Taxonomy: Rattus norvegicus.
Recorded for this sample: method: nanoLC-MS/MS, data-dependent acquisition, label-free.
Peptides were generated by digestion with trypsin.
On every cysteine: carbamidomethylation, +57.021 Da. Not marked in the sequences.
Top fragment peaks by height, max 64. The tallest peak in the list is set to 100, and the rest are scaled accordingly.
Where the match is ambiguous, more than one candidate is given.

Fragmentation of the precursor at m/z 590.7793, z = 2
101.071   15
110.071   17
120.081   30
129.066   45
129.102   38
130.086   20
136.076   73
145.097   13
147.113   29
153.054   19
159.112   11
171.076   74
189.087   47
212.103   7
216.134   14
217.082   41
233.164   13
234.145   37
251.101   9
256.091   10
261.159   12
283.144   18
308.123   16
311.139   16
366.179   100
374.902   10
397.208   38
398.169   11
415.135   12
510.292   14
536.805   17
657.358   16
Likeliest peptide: TDGSYFLYSK (99%)
Modified residues: none
Chemical formula: C55H77N11O18
Intensity explained: 60%
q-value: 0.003
Order taken from the database: T1-D2, G3-Y5
Explained peaks: immonium F at 120.081 | y_1-H2O at 129.102 | y_1-NH3 at 130.086 | immonium Y at 136.076 | y_1 at 147.113 | a_2 at 189.087 | y_2-H2O at 216.134 | b_2 at 217.082 | internal-FL-CO at 233.164 | y_2 at 234.145 | internal-SY at 251.101 | b_3-H2O at 256.091 | internal-FL at 261.159 | internal-YF-CO at 283.144 | internal-GSY at 308.123 | internal-YF at 311.139 | y_3 at 397.208 | internal-SYF at 398.169 | y_4 at 510.292 | y_5 at 657.358